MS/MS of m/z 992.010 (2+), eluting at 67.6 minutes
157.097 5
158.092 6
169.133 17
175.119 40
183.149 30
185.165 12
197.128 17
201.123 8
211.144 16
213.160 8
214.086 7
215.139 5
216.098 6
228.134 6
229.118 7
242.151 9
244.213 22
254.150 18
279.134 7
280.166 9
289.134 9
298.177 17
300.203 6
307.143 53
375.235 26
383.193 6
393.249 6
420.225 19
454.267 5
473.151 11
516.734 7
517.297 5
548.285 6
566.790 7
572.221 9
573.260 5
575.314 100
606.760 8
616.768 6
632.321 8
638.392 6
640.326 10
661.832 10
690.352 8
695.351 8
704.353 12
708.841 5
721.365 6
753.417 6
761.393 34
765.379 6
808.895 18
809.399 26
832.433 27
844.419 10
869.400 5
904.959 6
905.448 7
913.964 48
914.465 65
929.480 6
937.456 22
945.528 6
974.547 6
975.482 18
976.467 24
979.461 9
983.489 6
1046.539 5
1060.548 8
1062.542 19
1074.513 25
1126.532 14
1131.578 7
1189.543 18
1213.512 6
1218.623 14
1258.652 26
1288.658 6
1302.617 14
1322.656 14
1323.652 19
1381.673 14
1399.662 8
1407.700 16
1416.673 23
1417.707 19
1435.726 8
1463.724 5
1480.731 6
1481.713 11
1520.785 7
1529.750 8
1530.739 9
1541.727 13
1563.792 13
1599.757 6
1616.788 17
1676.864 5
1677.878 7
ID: GVPISLNLDHGANFQIC[Carbamidomethyl]K (confidence 99%)
Modifications: carbamidomethylation on C17; Formula: C87H139N25O26S; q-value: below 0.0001; Source protein: fructose-bisphosphate aldolase (EHI_098570, C4LXD7); Taxon: Entamoeba histolytica; Neutral mass: 1982.005 Da
Identified fragments: 157.097 (b2), 254.150 (b3), 280.166 (internal PIS-H2O), 289.134 (y2-H2O), 298.177 (internal PIS), 307.143 (y2), 420.225 (y3), 454.267 (b5), 548.285 (y4), 695.351 (y5), 708.841 (y12++), 765.379 (y13++), 808.895 (y14++), 809.399 (y6), 904.959 (y16-H2O++), 905.448 (y16-NH3++), 913.964 (y16++), 914.465 (y16++ 13C), 937.456 (y8), 983.489 (parent-NH3++), 1074.513 (y9), 1189.543 (y10), 1288.658 (b13), 1302.617 (y11), 1416.673 (y12), 1417.707 (b14-H2O), 1435.726 (b14), 1529.750 (y13), 1563.792 (b15), 1599.757 (y14-NH3), 1616.788 (y14), 1676.864 (b16), 1677.878 (b16 13C)

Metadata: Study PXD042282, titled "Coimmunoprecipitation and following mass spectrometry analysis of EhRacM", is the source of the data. Sample origin: Entamoeba histolytica HM-1:IMSS. Recorded for this sample: strain: HM-1:IMSS; material: trophozoites; genotype: HA-EhRacM overexpression; treatment: DSP crosslinking; medium: BIS medium; extract: anti-HA co-immunoprecipitation eluate. Protease used: trypsin. Spectra were acquired on Orbitrap Fusion Lumos.